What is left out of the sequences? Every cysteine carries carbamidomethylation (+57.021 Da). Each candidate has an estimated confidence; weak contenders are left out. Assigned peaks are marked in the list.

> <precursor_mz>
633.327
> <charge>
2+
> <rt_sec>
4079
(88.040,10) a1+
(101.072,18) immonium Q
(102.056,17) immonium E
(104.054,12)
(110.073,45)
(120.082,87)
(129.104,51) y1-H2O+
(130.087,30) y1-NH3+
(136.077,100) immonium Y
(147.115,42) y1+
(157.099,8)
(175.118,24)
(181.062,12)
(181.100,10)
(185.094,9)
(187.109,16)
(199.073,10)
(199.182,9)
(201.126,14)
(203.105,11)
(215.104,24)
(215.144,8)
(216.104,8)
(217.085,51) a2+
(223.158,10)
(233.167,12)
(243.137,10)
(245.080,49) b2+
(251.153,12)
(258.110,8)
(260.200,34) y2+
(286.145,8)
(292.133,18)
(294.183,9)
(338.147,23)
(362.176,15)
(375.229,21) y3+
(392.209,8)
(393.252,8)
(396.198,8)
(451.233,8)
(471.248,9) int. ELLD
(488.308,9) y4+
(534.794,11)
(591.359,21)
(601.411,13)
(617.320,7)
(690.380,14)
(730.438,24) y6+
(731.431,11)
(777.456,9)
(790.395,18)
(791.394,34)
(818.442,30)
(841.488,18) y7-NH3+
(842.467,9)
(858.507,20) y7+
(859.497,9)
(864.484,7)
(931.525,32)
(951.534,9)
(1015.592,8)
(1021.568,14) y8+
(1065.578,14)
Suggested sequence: DEYQELLDIK
Match confidence: high, 99%
Formula: C56H88N12O21 | Bonds covered: 7 of 9 | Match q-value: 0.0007 | Peptide ends: one end was not made by the enzyme

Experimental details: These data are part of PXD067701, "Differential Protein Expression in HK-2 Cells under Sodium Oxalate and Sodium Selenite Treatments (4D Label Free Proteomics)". Organism(s): Homo sapiens. Recorded for this sample: strain: HK-2; material: cells. The digesting enzyme was trypsin. MS instrument: Q Exactive | fragmentation: HCD.